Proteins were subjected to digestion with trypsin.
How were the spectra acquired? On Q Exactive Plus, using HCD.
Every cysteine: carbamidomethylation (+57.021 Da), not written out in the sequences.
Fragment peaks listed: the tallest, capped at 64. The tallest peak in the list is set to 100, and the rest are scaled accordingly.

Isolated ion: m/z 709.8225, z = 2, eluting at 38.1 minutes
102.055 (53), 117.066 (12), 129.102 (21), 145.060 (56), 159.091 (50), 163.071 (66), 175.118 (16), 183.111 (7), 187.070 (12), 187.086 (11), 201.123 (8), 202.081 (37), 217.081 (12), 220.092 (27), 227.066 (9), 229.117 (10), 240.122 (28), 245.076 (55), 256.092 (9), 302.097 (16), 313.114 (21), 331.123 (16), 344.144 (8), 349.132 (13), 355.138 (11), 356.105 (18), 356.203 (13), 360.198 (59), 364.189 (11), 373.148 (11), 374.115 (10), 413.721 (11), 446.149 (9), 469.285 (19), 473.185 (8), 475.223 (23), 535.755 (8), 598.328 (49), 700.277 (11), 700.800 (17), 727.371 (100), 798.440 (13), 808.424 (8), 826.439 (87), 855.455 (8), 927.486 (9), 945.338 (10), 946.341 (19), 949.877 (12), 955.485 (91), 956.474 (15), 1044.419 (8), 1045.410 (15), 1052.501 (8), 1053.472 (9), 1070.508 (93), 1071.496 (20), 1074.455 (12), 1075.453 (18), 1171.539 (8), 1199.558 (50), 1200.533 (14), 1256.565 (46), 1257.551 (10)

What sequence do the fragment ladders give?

From precursor m/z 709.8225 and charge 2+, the neutral mass comes to 1417.630 Da.

y series, C-terminal residue first, counted from water plus a proton (19.018):
y2 163.071: +144.053 = maybe G + S; order not shown
y3 220.092: +57.021 = G
y4 349.132: +129.040 = E
Difference between MH+ and the last y ion: 1069.51 = unidentified residues

b ladder as read from the N-terminus, with a proton (1.007) as the base:
b 356.203: +355.196 = unidentified residues
b 469.285: +113.082 = L/I
b 598.328: +129.043 = E
b 727.371: +129.043 = E
b 826.439: +99.068 = V
b 955.485: +129.046 = E
b 1070.508: +115.023 = D
b 1199.558: +129.050 = E
b 1256.565: +57.007 = G
From: last b ion; to: whole peptide (MH+ - H2O); difference: 144.06 = maybe G + S; order not shown

From these steps alone: <355.196>LEEVEDEG<144.053>. Mass does not tell L from I, so L stands for either.

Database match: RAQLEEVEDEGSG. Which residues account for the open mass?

355.196 Da is RAQ, whose residues add up to 355.197.
144.053 Da is SG, whose residues add up to 144.053.
The whole peptide comes to 1417.632 Da, against 1417.630 measured.

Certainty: confident, 99%
Ion assignments:
102.06	imm(E)
145.06	y2-H2O+
163.07	y2+
187.07	internal EG
201.12	internal EV-CO
202.08	y3-H2O+
217.08	internal ED-CO
220.09	y3+
227.07	internal ED-H2O
229.12	internal EV
245.08	internal ED
302.10	internal DEG
331.12	y4-H2O+
344.14	internal VED
349.13	y4+
356.11	internal EDE-H2O
356.20	b3+
364.19	b6++
374.12	internal EDE
413.72	b7++
446.15	y5-H2O+
469.29	b4+
473.19	internal EVED
535.76	b9++
598.33	b5+
727.37	b6+
798.44	a7+
808.42	b7-H2O+
826.44	b7+
927.49	a8+
955.49	b8+
1052.50	b9-H2O+
1053.47	b9-NH3+
1070.51	b9+
1199.56	b10+
1256.57	b11+